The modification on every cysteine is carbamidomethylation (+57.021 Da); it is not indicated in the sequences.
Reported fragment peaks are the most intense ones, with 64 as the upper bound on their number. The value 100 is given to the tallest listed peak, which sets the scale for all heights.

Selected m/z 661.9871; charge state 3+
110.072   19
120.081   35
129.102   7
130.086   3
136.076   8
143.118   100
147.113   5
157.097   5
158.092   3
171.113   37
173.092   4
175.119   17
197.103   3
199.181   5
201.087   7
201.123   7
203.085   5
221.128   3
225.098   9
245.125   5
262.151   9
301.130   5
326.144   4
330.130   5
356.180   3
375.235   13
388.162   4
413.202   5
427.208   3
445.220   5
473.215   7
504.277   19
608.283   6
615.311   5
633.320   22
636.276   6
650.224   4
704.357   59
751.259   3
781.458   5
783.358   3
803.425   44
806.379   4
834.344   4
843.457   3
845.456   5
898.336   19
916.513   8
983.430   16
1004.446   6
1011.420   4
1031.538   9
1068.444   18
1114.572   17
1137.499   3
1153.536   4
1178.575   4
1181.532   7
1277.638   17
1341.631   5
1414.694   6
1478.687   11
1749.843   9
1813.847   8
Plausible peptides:
1. AVFTSHYM(ox)DIVAEELSR, 99%
Mods: oxidation on M8; Calculated monoisotopic mass: 1982.9408 Da; Share of listed intensity explained: 82%; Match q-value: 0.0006; Source protein: SFRICE_001244 (LOC118271247, A0A2H1V8B2); Order taken from the database: A1-V2, F3-S5
What each peak is: 110.072 is imm. H; 120.081 is imm. F; 136.076 is imm. Y; 143.118 is a2; 158.092 is y1-17; 171.113 is b2; 173.092 is int(AE-28); 175.119 is y1; 197.103 is int(SH-28); 201.087 is int(AE); 201.123 is int(LS); 225.098 is int(SH); 245.125 is y2-17; 262.151 is y2; 301.130 is int(HY); 326.144 is int(TSH); 330.130 is int(AEE); 375.235 is y3; 388.162 is int(SHY); 473.215 is int(FTSH); 504.277 is y4; 615.311 is y5-18; 633.320 is y5; 704.357 is y6; 803.425 is y7; 806.379 is b7; 916.513 is y8; 1004.446 is b9-64; 1031.538 is y9; 1068.444 is b9; 1114.572 is y10-64; 1153.536 is a10; 1178.575 is y10; 1181.532 is b10; 1277.638 is y11-64; 1341.631 is y11; 1414.694 is y12-64; 1478.687 is y12; 1749.843 is y15-64; 1813.847 is y15

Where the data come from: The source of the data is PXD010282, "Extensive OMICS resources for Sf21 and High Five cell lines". The study covers Spodoptera frugiperda and Trichoplusia ni. Sample conditions: strain: Sf21; material: cells; extract: tryptic peptides, high pH reversed-phase prefractionated; method: MaxQuant Andromeda peak list, HCD FTMS. Proteolytic enzyme: trypsin. Peaks come from MaxQuant's processed lists, in which most multiply charged fragments are given as 1+.